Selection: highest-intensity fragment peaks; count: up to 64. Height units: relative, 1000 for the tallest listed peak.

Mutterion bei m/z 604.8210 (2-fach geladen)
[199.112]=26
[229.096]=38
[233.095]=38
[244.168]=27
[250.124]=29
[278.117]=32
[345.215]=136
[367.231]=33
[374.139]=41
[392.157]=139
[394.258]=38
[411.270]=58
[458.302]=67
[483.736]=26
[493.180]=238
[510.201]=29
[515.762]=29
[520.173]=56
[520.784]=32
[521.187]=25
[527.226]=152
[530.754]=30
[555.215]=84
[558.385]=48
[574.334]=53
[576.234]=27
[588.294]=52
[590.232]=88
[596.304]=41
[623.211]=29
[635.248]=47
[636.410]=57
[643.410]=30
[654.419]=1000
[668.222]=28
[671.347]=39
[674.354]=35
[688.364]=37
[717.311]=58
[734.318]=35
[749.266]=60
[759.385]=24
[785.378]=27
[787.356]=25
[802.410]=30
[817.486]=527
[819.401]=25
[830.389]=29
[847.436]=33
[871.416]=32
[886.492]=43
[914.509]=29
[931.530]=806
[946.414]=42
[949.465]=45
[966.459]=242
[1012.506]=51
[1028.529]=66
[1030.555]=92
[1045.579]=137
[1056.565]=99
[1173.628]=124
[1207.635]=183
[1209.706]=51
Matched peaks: 244.168 y2, 345.215 y3, 458.302 y4, 654.419 y6, 817.486 y7, 931.530 y8, 1045.579 y9, 278.117 b2, 392.157 b3, 555.215 b4, 636.410 y6-H2O, 914.509 y8-NH3, 1028.529 y9-NH3, 374.139 b3-H2O, 635.248 b5-NH3, 734.318 b6-NH3, 250.124 a2, 527.226 a4, 596.304 precursor-NH3^2, 229.096 NN internal
Match: YNNYPVLTPK
ID confidence: near certain
Modifications: none | Formula: C57H85N13O16 | Theoretical neutral mass: 1207.6237 Da | Mass error: +3.1 ppm | Cleavages seen: 7 of 9 | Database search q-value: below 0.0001 | Measured neutral mass: 1207.627 Da | Stretches of unproven order: P5-V6, P9-K10

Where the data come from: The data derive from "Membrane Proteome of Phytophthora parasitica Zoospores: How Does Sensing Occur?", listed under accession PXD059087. Source species: Phytophthora nicotianae. Sample conditions: material: zoospore flagella membrane fraction; time: zoospore stage; medium: V8 liquid medium, then 2% water agar for 7 days, zoospores released in water; extract: membrane-enriched (Mem-PER), SDS-PAGE gel band in-gel tryptic digest. The protease used was trypsin. Instrument | timsTOF Pro.